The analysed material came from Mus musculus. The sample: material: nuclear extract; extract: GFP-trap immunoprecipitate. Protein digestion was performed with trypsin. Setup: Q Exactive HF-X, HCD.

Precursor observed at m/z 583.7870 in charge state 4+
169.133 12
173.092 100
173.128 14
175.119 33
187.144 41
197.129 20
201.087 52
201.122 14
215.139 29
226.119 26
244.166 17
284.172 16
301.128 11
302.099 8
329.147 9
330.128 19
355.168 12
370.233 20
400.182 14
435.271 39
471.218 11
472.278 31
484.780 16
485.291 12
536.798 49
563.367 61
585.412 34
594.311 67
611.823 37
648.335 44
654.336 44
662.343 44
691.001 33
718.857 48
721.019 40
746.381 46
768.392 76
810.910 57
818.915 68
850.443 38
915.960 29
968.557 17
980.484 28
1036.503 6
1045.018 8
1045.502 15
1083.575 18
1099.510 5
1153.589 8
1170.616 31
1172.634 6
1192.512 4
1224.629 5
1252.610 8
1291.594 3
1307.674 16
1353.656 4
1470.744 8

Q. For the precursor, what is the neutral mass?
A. Applying (m/z − 1.00728) × 4 yields 2331.119 Da.

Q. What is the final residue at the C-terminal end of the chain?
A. The residue is arginine (R).

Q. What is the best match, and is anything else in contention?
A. ATAEEMTKYHSDEYIKFLR 0.99

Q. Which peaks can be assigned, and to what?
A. b2 at 173.092 | y1 at 175.119 | b3-H2O at 226.119 | internal AEE at 330.128 | y3 at 435.271 | y7++ at 484.780 | y4 at 563.367 | y10++ at 654.336 | y13++ at 850.443 | y14++ at 915.960 | y7 at 968.557 | y15++ at 980.484 | y16-NH3++ at 1036.503 | y8 at 1083.575 | y9-NH3 at 1153.589 | y9 at 1170.616 | y10 at 1307.674 | y11 at 1470.744

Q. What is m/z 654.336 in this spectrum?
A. Ion: y10++. m/z: 654.336. Corresponds to the last 10 residues (HSDEYIKFLR), charge 2+.

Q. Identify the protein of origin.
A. Histone deacetylase 2 (Hdac2, P70288), residues 60 to 78.